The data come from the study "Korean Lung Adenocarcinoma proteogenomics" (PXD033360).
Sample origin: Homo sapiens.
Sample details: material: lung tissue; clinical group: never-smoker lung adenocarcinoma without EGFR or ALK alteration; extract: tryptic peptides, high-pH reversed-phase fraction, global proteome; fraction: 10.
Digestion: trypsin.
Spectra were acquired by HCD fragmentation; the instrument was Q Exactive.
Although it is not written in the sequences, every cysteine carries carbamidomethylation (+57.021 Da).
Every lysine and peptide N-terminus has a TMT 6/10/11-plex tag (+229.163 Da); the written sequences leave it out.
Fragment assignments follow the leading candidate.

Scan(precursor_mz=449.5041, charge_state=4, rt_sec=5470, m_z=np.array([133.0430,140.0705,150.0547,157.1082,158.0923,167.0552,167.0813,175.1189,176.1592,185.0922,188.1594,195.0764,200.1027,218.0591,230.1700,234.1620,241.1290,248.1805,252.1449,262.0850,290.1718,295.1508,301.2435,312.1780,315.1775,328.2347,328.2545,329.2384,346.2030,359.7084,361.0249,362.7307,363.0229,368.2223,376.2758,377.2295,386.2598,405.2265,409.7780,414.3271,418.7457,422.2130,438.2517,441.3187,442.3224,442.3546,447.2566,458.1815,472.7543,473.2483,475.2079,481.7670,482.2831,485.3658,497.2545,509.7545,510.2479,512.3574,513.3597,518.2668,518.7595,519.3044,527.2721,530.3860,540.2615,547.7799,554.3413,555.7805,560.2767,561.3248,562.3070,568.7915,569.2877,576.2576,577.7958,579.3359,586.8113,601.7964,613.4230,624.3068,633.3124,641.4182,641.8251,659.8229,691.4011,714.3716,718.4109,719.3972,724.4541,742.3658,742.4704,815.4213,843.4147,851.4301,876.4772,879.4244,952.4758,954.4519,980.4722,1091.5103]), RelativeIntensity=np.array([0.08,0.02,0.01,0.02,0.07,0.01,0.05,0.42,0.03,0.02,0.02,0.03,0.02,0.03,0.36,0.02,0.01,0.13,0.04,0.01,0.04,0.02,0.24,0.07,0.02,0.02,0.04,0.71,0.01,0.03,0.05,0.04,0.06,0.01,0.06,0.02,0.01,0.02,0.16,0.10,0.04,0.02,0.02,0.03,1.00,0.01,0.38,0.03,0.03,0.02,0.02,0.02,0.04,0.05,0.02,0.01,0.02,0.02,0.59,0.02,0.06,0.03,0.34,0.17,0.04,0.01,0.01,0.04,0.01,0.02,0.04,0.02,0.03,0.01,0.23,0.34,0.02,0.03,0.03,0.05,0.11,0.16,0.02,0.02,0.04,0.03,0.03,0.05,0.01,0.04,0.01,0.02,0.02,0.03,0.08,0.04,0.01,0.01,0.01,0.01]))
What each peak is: 133.0430 is imm(C(cam)) | 157.1082 is y1-H2O+ | 158.0923 is y1-NH3+ | 175.1189 is y1+ | 200.1027 is int AQ | 218.0591 is int CG | 230.1700 is cleaved tag | 262.0850 is int TC | 290.1718 is y5++ | 295.1508 is y2-NH3+ | 301.2435 is a1+ | 312.1780 is y2+ | 315.1775 is int GTR | 329.2384 is b1+ | 359.7084 is y6-NH3++ | 368.2223 is y6++ | 405.2265 is int PGLH | 414.3271 is a2+ | 418.7457 is y7++ | 438.2517 is y8-H2O++ | 442.3224 is b2+ | 447.2566 is y8++ | 475.2079 is int CGTR | 482.2831 is y4+ | 485.3658 is a3+ | 513.3597 is b3+ | 518.2668 is y9-H2O++ | 518.7595 is y9-NH3++ | 527.2721 is y9++ | 562.3070 is y5-NH3+ | 568.7915 is y10-H2O++ | 569.2877 is y10-NH3++ | 577.7958 is y10++ | 579.3359 is y5+ | 613.4230 is a4+ | 633.3124 is y11-NH3++ | 641.4182 is b4+ | 641.8251 is y11++ | 718.4109 is y6-NH3+ | 724.4541 is b5-H2O+ | 742.4704 is b5+ | 876.4772 is y8-NH3+
Proposed peptides:
#1 VLAQTCGTRPGLHR, almost certain, 99%
Modifications: only the fixed ones
Elemental formula: C73[13C]4H132N25[15N]O21S
Matched intensity: 76%
Bonds covered: 12 of 13
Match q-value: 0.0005
Protein match: IgGFc-binding protein (FCGBP, Q9Y6R7)
Protein's organism: Homo sapiens
Measured neutral mass: 1793.987 Da
Specificity: one end was not made by the enzyme
Order taken from the database: G11-L12